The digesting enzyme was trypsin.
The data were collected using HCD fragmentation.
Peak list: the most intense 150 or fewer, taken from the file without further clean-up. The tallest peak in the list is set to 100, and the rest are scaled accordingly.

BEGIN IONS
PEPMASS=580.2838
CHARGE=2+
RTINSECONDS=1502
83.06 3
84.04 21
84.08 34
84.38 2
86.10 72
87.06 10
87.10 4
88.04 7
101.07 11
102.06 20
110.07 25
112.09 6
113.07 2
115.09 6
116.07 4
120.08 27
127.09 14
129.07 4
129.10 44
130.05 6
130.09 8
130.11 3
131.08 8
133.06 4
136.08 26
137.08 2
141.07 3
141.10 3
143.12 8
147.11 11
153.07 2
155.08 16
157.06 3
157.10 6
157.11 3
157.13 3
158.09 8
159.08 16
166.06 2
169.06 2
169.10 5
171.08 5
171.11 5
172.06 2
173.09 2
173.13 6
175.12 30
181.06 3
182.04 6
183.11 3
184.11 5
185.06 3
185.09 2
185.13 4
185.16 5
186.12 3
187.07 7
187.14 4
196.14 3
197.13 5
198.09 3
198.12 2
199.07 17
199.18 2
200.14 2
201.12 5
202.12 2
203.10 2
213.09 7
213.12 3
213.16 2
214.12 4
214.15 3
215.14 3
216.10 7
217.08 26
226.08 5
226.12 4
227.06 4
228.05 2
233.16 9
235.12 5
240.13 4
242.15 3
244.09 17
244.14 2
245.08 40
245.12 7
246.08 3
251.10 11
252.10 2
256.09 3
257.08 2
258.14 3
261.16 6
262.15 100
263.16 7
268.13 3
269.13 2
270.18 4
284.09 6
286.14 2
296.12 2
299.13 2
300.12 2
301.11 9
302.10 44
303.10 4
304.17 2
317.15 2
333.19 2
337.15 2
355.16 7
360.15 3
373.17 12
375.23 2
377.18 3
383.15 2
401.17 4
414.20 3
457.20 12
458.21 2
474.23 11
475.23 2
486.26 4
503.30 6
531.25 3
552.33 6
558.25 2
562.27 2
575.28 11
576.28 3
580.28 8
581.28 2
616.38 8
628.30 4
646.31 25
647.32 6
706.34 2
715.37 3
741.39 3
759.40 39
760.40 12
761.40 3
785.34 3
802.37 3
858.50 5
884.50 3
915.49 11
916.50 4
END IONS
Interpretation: N[Deamidated]EGVLATPDSR - high, 99%
Modified residues: deamidation on N1
Calculated mass: 1158.5517 Da
Observed mass: 1158.553 Da
Residues whose order the peaks leave open: N1-E2
Fragment annotation:
175.12 y1
262.15 y2
377.18 y3
474.23 y4
575.28 y5
646.31 y6
759.40 y7
915.49 y9
245.08 b2
302.10 b3
401.17 b4
157.11 y1-H2O
158.09 y1-NH3
244.14 y2-H2O
245.12 y2-NH3
360.15 y3-NH3
457.20 y4-NH3
558.25 y5-NH3
628.30 y6-H2O
741.39 y7-H2O
227.06 b2-H2O
228.05 b2-NH3
284.09 b3-H2O
383.15 b4-H2O
88.04 a1
217.08 a2
373.17 a4
580.28 precursor^2+
129.10 internal GV-CO
155.08 internal AT-H2O
157.10 internal GV
157.13 internal LA-CO
159.08 internal EG-CO
169.06 internal EG-H2O
173.09 internal AT
185.09 internal PD-CO
185.13 internal LA
185.16 internal VL-CO
187.07 internal EG
213.09 internal PD
213.16 internal VL
270.18 internal GVL
300.12 internal PDS
84.04 imm E-H2O
86.10 imm L/I
102.06 imm E
112.09 imm R-NH3
87.10 imm L/I isotope
130.11 internal GV-CO isotope
246.08 b2 isotope
263.16 y2 isotope
303.10 b3 isotope
458.21 y4-NH3 isotope
475.23 y4 isotope
576.28 y5 isotope
647.32 y6 isotope
760.40 y7 isotope
761.40 y7 2nd isotope
916.50 y9 isotope